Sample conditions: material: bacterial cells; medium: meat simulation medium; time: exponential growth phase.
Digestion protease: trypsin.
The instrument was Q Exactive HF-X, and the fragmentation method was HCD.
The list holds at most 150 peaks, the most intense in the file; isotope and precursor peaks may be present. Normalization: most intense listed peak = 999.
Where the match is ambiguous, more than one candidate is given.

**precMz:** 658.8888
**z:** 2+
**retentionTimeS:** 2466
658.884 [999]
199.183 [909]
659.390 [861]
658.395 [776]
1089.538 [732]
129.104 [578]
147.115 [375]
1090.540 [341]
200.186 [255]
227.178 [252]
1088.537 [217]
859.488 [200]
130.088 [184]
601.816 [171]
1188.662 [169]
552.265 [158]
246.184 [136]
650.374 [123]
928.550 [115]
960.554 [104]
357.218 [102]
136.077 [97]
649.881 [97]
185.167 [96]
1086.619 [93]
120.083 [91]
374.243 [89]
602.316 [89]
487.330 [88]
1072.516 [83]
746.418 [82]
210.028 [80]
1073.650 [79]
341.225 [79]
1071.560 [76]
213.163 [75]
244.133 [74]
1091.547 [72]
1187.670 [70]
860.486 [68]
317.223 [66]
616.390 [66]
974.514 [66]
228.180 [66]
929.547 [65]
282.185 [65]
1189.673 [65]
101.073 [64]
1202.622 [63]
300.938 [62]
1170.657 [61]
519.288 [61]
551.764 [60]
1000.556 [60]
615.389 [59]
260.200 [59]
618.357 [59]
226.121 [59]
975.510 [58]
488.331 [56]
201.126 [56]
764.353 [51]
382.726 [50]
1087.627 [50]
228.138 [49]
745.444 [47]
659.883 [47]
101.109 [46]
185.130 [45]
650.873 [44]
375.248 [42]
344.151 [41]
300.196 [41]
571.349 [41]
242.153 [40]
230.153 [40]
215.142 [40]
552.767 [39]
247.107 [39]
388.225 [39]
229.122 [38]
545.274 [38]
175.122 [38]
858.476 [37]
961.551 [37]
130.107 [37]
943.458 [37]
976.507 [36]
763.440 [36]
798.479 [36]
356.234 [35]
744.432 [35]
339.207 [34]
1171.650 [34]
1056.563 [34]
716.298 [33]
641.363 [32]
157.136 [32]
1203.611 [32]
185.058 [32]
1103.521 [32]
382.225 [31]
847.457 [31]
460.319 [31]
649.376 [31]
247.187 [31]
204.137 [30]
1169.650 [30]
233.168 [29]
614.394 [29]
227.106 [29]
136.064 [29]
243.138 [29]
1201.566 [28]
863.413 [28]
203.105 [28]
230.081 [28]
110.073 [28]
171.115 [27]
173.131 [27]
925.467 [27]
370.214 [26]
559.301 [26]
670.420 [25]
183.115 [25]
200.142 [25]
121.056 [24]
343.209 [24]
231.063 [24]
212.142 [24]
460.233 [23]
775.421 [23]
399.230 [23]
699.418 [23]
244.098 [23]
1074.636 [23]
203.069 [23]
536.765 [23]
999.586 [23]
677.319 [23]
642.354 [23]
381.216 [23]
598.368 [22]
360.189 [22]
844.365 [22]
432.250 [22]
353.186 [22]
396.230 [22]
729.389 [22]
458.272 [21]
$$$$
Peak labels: 147.115 [y1 +K], 246.184 [y2 +V], 317.223 [y3 +A], 432.250 [y4 +D], 519.288 [y5 +S], 618.357 [y6 +V], 746.418 [y7 +Q], 859.488 [y8 +L], 960.554 [y9 +T], 1073.650 [y10 +L], 1188.662 [y11 +D], 244.133 [b2 +KD], 357.218 [b3 +L], 458.272 [b4 +T], 571.349 [b5 +L], 699.418 [b6 +Q], 798.479 [b7 +V], 1000.556 [b9 +SD], 1071.560 [b10 +A], 1170.657 [b11 +V], 129.104 [y1-H2O], 130.088 [y1-NH3], 300.196 [y3-NH3], 729.389 [y7-NH3], 226.121 [b2-H2O], 227.106 [b2-NH3], 339.207 [b3-H2O], 101.109 [a1], 649.881 [precursor-H2O^2], 650.374 [precursor-NH3^2], 658.884 [precursor^2], 341.225 [int(LQV)], 101.073 [imm(Q)], 130.107 [y1-H2O M+1], 247.187 [y2 M+1], 650.873 [precursor-NH3^2 M+1], 659.390 [precursor^2 M+1], 860.486 [y8 M+1], 961.551 [y9 M+1], 1171.650 [b11 M+1], 1189.673 [y11 M+1]
Putative IDs:
1. KDLTLQVSDAVK	probable
Modifications: none; Calculated mass: 1315.7347 Da; Precursor error: +21.5 ppm; Intensity explained: 40%; Bonds covered: 11 of 11; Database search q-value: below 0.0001; Protein match: ATP-dependent Clp protease ATP-binding subunit (KII88_08540, A0AB35G192); Taxon: Leuconostoc gelidum; Order not fixed by the main ion series: none